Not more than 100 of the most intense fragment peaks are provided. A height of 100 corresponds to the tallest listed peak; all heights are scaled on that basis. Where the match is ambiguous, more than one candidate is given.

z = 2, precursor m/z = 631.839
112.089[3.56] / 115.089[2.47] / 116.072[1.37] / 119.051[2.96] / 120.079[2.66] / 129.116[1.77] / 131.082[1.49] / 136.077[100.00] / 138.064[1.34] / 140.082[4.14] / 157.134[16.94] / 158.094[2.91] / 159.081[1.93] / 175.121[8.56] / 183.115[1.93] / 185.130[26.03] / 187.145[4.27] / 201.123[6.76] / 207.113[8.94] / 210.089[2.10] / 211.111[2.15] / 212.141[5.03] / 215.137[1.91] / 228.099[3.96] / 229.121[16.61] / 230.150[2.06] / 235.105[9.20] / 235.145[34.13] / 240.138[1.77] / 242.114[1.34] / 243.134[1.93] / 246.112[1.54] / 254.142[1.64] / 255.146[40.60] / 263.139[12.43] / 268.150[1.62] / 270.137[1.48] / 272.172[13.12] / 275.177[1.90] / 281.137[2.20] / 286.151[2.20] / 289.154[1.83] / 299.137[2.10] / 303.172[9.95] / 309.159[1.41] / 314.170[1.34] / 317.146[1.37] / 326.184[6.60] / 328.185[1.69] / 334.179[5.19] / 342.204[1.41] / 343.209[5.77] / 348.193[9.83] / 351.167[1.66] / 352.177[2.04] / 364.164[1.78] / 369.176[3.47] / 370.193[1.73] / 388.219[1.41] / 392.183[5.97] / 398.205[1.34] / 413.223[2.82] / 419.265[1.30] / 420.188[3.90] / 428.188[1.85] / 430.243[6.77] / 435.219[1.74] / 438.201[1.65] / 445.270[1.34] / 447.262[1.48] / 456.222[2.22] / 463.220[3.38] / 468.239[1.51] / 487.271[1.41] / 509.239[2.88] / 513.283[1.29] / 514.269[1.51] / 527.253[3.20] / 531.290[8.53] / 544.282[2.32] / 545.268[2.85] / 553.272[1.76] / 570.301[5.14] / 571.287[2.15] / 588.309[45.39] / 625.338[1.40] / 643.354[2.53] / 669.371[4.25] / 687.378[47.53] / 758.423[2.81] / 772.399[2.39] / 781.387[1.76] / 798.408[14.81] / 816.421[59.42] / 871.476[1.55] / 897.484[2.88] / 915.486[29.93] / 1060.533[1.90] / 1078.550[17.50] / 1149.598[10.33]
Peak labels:
ion	m/z
Imm-R-NH3	112.089
Imm-Y	136.077
a2	157.134
y1-NH3	158.094
y1	175.121
b2	185.130
internal VE-CO	201.123
internal VE	229.121
internal YV-CO	235.145
y2-NH3	255.146
internal YV	263.139
y2	272.172
internal GTSA	317.146
y3-NH3	326.184
internal VEV	328.185
internal AYV	334.179
y3	343.209
b3	348.193
internal YVE	392.183
a4	419.265
y4	430.243
b4	447.262
internal AYVE	463.220
y5-H2O	513.283
y5-NH3	514.269
y5	531.290
y6-H2O	570.301
y6-NH3	571.287
y6	588.309
y7-H2O	669.371
y7	687.378
y8-H2O	798.408
y8	816.421
y9-H2O	897.484
y9	915.486
y10-H2O	1060.533
y10	1078.550
y11	1149.598
Top hit: IAYVEVGTSAPR [very high]
Modifications: none
Intensity explained: 79%
Bond coverage: 11 of 11
Source protein: ATP-binding protein (Cgl0772, Q8NSA7)
Organism: Corynebacterium glutamicum
Order taken from the database: none

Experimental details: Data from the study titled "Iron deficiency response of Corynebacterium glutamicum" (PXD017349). The sample was prepared from Corynebacterium glutamicum ATCC 13032. Conditions of this sample: strain: ATCC 13032; genotype: wild type; material: cells; medium: glucose minimal medium; time: late exponential phase; treatment: regular iron; dose: 36 µM iron. Protease: trypsin. The peptides were measured on TripleTOF 6600.